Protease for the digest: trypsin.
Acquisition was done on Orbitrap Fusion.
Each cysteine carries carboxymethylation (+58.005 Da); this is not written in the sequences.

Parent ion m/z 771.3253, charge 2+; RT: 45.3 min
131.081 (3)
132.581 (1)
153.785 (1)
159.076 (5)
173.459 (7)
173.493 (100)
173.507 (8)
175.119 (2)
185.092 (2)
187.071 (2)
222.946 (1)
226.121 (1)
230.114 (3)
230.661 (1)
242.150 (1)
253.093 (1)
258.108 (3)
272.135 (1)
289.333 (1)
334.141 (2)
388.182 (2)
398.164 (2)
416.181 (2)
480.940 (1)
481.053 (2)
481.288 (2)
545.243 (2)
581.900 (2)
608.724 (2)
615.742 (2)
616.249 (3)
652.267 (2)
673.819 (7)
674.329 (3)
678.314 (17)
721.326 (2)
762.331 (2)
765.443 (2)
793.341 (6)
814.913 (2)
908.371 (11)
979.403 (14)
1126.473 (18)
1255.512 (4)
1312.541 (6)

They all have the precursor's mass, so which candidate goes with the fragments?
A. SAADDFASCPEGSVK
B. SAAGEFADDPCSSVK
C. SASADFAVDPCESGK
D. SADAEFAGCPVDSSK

SAAGEFADDPCSSVK, labeled B. Match counts for b and y ions: 3 for A, 10 for B, 1 for C and 2 for D.

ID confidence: 99%
Interpreted peaks:
mz,ion
131.081,a2
159.076,b2
230.114,b3
258.108,int(AGE)
334.141,int(GEF)
388.182,a5
398.164,b5-18
416.181,b5
545.243,b6-18
678.314,y6
762.331,prec-18^2+
793.341,y7
908.371,y8
979.403,y9
1126.473,y10
1255.512,y11
1312.541,y12